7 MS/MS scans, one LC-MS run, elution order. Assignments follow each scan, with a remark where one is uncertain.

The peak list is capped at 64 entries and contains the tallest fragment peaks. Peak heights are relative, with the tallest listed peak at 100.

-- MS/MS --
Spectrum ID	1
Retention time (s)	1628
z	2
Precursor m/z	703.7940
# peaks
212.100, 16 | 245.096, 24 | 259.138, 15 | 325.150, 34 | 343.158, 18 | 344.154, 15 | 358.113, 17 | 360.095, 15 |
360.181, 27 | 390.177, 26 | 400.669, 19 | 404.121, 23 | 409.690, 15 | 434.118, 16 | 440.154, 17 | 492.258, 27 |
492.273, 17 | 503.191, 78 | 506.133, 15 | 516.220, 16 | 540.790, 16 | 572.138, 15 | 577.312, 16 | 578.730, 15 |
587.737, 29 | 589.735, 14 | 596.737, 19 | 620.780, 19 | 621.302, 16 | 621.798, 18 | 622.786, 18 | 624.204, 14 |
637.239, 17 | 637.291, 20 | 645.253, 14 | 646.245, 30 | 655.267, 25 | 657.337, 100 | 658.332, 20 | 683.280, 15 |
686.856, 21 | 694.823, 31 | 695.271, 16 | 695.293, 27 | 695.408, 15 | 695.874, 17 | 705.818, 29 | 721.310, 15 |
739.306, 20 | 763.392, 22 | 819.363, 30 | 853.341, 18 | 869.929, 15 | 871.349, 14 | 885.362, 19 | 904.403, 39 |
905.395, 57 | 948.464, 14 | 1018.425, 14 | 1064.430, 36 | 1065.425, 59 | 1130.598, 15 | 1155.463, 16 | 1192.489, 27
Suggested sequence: VDQC(+57.02)SC(+57.02)PAVHSF
Match confidence: 0.80
Not ruled out: other - 0.20
What each peak is:
325.15: b3-H2O
343.16: b3
390.18: y3
404.12: internal-DQC(+57.02)
492.26: internal-PAVHS
503.19: b4
587.74: y10-H2O++
645.25: y11-H2O++
657.34: y6
695.27: prec-NH3++
904.40: y8
1064.43: y9
1192.49: y10

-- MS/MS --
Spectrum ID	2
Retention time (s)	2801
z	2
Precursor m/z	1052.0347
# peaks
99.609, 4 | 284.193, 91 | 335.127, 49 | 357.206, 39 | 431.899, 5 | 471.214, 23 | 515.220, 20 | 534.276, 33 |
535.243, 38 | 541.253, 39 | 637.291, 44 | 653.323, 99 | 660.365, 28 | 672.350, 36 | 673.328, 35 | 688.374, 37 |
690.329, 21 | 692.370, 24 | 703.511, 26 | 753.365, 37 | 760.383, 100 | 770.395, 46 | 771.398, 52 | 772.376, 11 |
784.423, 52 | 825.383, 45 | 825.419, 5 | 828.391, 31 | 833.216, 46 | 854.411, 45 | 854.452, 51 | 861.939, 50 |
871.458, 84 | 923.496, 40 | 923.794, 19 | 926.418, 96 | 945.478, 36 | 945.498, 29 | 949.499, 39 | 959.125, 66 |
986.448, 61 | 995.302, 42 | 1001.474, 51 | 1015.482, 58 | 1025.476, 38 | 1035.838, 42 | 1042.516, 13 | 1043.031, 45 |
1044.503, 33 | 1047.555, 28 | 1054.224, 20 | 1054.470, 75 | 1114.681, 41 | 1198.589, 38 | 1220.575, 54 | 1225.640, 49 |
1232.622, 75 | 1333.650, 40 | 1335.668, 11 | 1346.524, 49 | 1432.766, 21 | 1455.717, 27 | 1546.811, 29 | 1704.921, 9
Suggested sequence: QEAAASLVTSTVGQQN(+0.98)GSVVR
Match confidence: 0.30
Not ruled out: other - 0.70
What each peak is:
471.21: b5
653.32: b7-H2O
753.37: b8-NH3
760.38: y7
770.40: b8
854.41: b9-NH3
871.46: b9
923.50: y19++
945.48: y9
1042.52: b11-NH3
1043.03: prec-H2O++
1198.59: b13-NH3
1232.62: y12
1333.65: y13
1432.77: y14

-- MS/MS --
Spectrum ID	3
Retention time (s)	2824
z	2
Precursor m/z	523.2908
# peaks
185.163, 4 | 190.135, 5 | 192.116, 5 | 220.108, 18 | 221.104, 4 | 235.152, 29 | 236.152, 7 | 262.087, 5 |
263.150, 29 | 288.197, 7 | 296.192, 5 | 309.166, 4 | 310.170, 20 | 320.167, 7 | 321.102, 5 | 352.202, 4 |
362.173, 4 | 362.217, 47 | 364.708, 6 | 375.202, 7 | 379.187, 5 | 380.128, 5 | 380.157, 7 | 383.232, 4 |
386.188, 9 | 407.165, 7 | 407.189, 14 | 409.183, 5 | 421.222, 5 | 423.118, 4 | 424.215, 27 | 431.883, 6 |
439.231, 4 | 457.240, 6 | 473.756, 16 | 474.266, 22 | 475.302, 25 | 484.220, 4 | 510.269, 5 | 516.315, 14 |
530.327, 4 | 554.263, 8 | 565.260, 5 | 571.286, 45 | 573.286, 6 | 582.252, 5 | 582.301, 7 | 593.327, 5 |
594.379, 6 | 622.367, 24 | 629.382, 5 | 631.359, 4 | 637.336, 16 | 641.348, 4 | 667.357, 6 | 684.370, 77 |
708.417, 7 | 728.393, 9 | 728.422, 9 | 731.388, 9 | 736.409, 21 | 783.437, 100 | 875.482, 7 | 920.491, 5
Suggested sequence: (+26.02)-VHVIFNYK
Match confidence: 0.90
Precursor mass error: -8.2 ppm | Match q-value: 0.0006
What each peak is:
235.15: a2
263.15: b2
310.17: y2
362.22: b3
375.20: internal-IFN
407.19: y3-NH3
424.22: y3
474.27: internal-VIFN
475.30: b4
554.26: y4-NH3
571.29: y4
622.37: b5
684.37: y5
708.42: a6
736.41: b6
783.44: y6
920.49: y7

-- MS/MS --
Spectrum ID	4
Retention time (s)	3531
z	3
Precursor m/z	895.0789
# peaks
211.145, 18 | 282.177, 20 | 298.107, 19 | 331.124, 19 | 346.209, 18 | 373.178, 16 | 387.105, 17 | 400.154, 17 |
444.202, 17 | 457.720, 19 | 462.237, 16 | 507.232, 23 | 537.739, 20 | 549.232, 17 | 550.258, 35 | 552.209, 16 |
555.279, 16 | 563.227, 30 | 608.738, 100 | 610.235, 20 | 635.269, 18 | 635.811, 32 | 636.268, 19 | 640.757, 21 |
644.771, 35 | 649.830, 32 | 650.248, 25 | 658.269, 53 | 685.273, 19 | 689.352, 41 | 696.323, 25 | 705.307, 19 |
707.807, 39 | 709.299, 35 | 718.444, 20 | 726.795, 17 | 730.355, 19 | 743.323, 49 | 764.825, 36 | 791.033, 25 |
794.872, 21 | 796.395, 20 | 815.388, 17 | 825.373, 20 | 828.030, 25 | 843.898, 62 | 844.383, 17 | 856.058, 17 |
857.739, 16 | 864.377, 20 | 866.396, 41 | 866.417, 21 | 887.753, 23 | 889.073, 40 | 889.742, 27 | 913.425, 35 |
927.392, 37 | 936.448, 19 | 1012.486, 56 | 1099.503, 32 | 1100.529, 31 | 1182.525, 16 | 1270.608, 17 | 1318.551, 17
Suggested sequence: ANEFHDVNC(+57.02)EVVAVSVDSHFSHLA
Match confidence: 0.80
Not ruled out: other - 0.20
What each peak is:
298.11: b3-NH3
550.26: y10++
608.74: b10++
658.27: b11++
707.81: b12++
743.32: b13++
889.07: prec-H2O+++
913.43: y8
927.39: b8
1012.49: y9
1099.50: y10

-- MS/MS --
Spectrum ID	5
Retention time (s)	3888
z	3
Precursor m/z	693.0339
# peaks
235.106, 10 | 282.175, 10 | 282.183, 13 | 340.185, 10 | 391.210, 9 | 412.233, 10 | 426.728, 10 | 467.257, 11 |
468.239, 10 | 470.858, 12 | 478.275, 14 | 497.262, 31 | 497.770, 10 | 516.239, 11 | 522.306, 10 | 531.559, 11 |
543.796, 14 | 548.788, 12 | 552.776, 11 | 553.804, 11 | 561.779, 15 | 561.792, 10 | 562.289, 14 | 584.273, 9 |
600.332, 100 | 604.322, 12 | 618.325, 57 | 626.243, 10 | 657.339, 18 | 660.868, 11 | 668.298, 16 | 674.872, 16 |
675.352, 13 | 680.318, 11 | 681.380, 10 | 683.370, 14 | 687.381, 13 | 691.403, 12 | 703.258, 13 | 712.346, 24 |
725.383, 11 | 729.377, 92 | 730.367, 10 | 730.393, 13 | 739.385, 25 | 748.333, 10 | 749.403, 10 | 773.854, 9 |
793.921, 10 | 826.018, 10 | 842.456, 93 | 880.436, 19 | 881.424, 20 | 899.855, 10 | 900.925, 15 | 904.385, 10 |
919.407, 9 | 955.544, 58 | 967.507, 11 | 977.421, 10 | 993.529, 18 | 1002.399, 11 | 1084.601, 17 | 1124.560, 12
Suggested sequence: PEKEVEPALELLEPIDQK
Match confidence: 0.90
Precursor mass error: -9.2 ppm | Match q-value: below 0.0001
What each peak is:
340.19: internal-LEP
478.28: y8++
497.26: b9++
552.78: b10-H2O++
561.79: b10++
562.29: b10++ M+1
600.33: y5
618.33: b11++
674.87: b12++
712.35: b6
729.38: y6
730.39: b13-H2O++
739.39: b13++
842.46: y7
880.44: b8
955.54: y8
993.53: b9
1084.60: y9

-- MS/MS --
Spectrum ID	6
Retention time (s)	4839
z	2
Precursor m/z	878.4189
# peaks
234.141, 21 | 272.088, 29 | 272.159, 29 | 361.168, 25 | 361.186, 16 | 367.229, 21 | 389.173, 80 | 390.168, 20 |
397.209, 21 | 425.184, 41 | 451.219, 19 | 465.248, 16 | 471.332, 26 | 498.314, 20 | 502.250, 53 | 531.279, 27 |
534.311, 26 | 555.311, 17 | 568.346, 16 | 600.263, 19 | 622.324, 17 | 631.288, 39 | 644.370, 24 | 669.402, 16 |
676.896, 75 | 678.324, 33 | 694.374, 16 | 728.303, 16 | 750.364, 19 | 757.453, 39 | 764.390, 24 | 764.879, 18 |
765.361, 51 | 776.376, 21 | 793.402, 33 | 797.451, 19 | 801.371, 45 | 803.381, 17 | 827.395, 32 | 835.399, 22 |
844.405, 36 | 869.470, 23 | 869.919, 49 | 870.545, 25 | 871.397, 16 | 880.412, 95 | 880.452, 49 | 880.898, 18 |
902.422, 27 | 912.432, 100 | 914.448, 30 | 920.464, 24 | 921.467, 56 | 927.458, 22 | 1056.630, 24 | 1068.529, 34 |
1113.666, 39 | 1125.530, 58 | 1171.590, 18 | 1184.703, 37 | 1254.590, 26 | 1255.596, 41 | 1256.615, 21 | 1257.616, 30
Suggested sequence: SSDVLENVFSSLTDDK
Match confidence: 0.80
Not ruled out: other - 0.20
What each peak is:
272.09: b3-H2O
361.19: internal-NVF
389.17: b4
502.25: b5
631.29: b6
678.32: y6
728.30: b7-NH3
765.36: y7
844.41: b8
869.92: prec-NH3++
912.43: y8
1125.53: y10
1254.59: y11

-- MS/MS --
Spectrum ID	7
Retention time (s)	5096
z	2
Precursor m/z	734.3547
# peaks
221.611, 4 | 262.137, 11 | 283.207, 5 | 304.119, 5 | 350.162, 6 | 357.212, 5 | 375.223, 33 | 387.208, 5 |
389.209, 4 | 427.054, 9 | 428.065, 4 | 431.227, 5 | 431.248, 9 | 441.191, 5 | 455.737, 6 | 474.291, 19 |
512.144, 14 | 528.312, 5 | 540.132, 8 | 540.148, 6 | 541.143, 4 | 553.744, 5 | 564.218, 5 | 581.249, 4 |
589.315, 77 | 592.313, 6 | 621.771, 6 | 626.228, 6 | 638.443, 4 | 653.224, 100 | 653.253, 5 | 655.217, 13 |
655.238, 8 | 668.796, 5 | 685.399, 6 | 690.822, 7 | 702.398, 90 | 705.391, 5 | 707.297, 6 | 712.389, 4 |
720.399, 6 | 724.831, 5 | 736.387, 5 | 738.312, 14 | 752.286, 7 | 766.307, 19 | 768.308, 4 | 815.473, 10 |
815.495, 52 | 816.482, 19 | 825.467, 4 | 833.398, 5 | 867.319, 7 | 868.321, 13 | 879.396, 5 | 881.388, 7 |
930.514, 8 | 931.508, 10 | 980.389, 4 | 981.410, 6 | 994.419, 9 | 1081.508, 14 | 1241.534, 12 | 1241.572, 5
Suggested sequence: LIC(+57.02)C(+47.98)DILDVLDK
Match confidence: 0.90
Precursor mass error: -3.3 ppm | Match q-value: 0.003
What each peak is:
262.14: y2
357.21: y3-H2O
375.22: y3
387.21: b3
427.05: internal-C(+57.02)C(+47.98)D
474.29: y4
589.32: y5
653.22: b5
702.40: y6
738.31: a6
766.31: b6
815.50: y7
879.40: b7
930.51: y8
994.42: b8
1081.51: y9
1241.53: y10

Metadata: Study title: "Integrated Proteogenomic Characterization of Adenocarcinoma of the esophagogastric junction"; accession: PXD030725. organism=Homo sapiens. Recorded for this sample: material: esophagogastric junction tissue. The digesting enzyme was trypsin. The experiment used autoflex as its mass spectrometer.